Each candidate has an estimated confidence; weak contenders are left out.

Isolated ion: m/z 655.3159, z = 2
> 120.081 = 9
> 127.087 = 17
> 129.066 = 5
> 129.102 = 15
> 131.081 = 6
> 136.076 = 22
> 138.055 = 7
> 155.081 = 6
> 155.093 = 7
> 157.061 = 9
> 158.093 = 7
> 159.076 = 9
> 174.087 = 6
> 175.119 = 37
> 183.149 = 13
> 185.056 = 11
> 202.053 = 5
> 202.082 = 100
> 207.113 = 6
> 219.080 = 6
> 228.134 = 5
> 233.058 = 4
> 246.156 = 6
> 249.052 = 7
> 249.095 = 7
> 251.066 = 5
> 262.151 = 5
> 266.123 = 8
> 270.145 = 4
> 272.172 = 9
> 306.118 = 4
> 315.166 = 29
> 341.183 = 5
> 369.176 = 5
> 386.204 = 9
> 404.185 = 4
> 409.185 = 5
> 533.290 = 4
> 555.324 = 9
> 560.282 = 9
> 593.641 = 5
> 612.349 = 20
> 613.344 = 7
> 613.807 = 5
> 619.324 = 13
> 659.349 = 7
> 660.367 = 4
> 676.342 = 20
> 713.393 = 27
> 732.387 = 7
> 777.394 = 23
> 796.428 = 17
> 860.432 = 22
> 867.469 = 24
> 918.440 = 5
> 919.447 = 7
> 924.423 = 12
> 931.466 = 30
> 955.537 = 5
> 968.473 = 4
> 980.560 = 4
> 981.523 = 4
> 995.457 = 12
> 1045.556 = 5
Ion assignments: 158.093 -> y(1)-NH3, 174.087 -> a(2), 175.119 -> y(1), 185.056 -> b(2)-NH3, 202.082 -> b(2), 262.151 -> y(2), 315.166 -> b(3), 369.176 -> b(4)-NH3, 386.204 -> b(4), 409.185 -> y(3), 555.324 -> y(5)-CH4SO, 612.349 -> y(6)-CH4SO, 619.324 -> y(5), 676.342 -> y(6), 713.393 -> y(7)-CH4SO, 777.394 -> y(7), 860.432 -> y(8)-CH4SO, 924.423 -> y(8), 931.466 -> y(9)-CH4SO, 995.457 -> y(9)
Best hit: SNIAM[Oxidation]TGPIM[Oxidation]SR
How sure: firm
PTMs: oxidation on M5 and oxidation on M10
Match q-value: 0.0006
Residues whose order the peaks leave open: S1-N2, P8-I9

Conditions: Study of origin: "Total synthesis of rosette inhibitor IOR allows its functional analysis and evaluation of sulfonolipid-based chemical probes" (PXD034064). Digestion of the proteins employed trypsin.